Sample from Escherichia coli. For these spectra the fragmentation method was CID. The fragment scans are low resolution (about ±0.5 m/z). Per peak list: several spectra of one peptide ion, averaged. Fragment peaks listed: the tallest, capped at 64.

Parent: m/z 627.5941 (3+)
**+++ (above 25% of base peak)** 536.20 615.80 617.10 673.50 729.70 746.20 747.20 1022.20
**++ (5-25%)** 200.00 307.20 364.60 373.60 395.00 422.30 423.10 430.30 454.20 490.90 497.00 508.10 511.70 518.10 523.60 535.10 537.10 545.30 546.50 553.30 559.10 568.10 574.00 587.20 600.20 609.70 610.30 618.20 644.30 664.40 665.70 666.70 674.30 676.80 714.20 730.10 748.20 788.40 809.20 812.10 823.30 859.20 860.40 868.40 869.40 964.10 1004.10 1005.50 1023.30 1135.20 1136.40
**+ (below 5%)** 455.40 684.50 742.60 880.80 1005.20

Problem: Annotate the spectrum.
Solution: 307.20 is y2 +C[Carbamidomethyl]K, 454.20 is y3 +M[Oxidation], 617.10 is y4 +Y, 746.20 is y5 +E, 373.60 is y5(2+), 859.20 is y6 +I, 430.30 is y6(2+), 587.20 is y9(2+) +QDA, 673.50 is y11(2+) +GD, 729.70 is y12(2+) +I, 423.10 is b4, 536.20 is b5 +I, 1022.20 is b10, 511.70 is b10(2+), 1135.20 is b11 +I, 568.10 is b11(2+), 714.20 is b13(2+) +EY, 600.20 is y4-NH3, 664.40 is y11-H2O(2+), 518.10 is b5-H2O, 559.10 is b11-H2O(2+), 395.00 is a4, 537.10 is b5 isotope, 618.20 is y4 isotope, 747.20 is y5 isotope, 1023.30 is b10 isotope

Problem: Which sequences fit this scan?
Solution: GSDYIGDQDAIEYM[Oxidation]C[Carbamidomethyl]K
Probability: 0.99
Lower-ranked matches: none

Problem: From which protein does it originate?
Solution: Succinate dehydrogenase flavoprotein subunit (sdhA, P0AC41), residues 75 to 90.

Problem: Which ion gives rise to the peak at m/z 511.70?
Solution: m/z 511.70 represents b10(2+), namely the first 10 residues (GSDYIGDQDA), charge 2+.